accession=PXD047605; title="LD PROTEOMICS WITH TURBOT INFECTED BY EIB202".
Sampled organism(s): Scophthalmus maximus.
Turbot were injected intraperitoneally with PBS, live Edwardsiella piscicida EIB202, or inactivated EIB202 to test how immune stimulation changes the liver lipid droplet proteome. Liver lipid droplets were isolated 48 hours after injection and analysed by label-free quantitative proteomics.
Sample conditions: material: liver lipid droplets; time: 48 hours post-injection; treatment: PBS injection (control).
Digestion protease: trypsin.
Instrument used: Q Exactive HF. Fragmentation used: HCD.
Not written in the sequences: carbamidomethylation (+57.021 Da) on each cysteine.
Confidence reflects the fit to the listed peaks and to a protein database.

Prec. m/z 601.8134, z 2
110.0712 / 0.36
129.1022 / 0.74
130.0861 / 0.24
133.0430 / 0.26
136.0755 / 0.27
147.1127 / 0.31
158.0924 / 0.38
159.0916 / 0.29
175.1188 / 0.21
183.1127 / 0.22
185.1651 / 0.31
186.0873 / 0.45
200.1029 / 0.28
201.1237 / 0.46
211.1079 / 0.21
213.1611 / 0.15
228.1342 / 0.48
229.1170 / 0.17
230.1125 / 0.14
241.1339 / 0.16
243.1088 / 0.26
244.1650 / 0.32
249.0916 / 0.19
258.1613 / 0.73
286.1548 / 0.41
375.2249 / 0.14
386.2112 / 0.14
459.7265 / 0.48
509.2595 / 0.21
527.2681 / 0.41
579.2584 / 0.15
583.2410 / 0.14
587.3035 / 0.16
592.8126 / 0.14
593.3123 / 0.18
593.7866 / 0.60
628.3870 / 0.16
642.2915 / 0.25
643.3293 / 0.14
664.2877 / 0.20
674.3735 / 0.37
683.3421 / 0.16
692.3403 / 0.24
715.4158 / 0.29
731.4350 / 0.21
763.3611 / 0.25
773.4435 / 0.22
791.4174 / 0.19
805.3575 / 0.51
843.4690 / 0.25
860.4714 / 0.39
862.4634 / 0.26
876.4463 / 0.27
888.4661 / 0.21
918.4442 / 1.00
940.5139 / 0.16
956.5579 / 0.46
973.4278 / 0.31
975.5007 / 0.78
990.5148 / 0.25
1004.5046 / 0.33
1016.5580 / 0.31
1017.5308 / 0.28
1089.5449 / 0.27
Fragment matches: y1 at 147.11 | y2 at 244.17 | y6 at 674.37 | y7 at 773.44 | y8 at 888.47 | y9 at 975.50 | y10 at 1089.54 | b2 at 228.13 | y1-H2O at 129.10 | y1-NH3 at 130.09 | b2-NH3 at 211.11 | p-H2O^2 at 592.81 | p-H2O^2+i at 593.31
Match: LNSDVELSTPK (highly likely, 90%)
Theoretical neutral mass: 1201.6190 Da | Mass error: -5.6 ppm | Matched intensity: 23% | Bond coverage: 7 of 10 | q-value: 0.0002 | Neutral mass: 1201.612 Da | Order not fixed by the main ion series: E6-T9
Probably co-isolated: NAGVEGSLVVEK (2+), giving b2 at 186.09 | b3 at 243.11 | y3 at 375.22 | y7 at 731.44 | y8 at 860.47 | y10 at 1016.56